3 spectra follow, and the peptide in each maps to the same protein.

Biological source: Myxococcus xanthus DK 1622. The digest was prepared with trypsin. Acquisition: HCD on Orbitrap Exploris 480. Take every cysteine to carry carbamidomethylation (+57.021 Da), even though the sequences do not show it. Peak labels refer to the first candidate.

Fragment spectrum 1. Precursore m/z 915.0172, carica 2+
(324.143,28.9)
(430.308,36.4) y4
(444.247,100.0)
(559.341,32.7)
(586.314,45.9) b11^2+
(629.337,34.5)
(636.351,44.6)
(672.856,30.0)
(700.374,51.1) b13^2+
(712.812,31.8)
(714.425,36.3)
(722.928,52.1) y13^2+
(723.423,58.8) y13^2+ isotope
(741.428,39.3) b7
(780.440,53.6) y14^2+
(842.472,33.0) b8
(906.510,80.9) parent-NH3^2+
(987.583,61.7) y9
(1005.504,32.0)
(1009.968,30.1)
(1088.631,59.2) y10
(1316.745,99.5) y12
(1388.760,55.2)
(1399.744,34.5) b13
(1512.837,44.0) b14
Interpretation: GLVDKDLTTEVVELLGK
Posterior probability: 99%

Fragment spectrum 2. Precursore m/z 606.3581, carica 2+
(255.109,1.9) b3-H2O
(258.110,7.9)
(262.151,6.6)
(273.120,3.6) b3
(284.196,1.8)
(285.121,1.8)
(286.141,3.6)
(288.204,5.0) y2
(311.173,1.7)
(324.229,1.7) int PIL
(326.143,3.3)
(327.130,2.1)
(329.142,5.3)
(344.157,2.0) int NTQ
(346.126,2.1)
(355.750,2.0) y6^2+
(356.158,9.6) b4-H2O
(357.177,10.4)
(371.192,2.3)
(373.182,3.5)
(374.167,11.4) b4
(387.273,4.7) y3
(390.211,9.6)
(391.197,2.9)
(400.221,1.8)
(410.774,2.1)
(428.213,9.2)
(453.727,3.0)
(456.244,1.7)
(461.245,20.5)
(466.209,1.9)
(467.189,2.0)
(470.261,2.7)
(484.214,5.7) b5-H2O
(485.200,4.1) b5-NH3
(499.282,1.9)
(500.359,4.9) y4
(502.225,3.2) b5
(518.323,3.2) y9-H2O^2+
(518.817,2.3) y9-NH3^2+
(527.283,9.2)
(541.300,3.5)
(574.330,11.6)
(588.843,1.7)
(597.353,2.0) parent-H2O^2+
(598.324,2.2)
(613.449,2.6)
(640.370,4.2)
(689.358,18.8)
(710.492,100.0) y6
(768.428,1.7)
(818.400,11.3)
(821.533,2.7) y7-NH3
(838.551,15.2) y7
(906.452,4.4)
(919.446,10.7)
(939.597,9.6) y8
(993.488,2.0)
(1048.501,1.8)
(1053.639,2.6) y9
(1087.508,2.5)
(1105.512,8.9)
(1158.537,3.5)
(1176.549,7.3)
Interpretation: ASNTQPILVLR
Posterior probability: 99%
Probably mixed in: AVADAVIAGETEDLAQSR, 3+, precursor 605.97. Ions: y2 262.151, b4 357.177, y3 390.211, b5 428.213, y4 461.245, b6 527.283, y5 574.330, b7 640.370, y6 689.358, b9 768.428, y7 818.400, y8 919.446, y10 1105.512, y11 1176.549

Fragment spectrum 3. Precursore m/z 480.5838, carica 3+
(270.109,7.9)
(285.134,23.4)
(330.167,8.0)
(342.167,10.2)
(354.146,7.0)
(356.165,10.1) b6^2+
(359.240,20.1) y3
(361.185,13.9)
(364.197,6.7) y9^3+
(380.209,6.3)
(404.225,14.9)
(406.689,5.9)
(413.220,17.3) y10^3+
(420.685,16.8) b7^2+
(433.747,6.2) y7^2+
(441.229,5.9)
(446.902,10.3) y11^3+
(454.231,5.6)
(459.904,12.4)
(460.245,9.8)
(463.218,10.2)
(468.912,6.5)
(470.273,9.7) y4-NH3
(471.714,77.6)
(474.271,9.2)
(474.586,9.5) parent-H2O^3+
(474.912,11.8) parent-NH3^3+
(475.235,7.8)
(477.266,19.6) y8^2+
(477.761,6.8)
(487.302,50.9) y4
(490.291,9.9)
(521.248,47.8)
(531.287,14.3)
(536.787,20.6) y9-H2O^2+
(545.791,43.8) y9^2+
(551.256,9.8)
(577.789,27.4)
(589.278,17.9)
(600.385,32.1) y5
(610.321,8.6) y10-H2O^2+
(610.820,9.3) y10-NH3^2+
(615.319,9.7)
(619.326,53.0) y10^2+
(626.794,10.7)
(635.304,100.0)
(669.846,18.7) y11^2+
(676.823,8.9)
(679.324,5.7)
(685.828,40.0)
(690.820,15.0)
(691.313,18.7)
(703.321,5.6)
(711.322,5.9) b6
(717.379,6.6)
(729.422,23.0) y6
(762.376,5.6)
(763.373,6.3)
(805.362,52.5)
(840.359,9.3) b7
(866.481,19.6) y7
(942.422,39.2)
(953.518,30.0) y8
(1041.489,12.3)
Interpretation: TTFHSHEIQALR
Posterior probability: 99%
Probably mixed in: ATDIVHNCGLGER, 3+, precursor 481.23. Ions: y3 361.185, y4 474.271, y5 531.287, y7 805.362, y8 942.422, y9 1041.489

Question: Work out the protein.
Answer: Phosphomannomutase/phosphoglucomutase (algC, Q1CYA1).

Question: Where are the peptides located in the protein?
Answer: GLVDKDLTTEVVELLGK (13-29), TTFHSHEIQALR (116-127), ASNTQPILVLR (417-427).

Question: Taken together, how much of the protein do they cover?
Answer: The coverage comes to 40 of 456 residues, or 9%.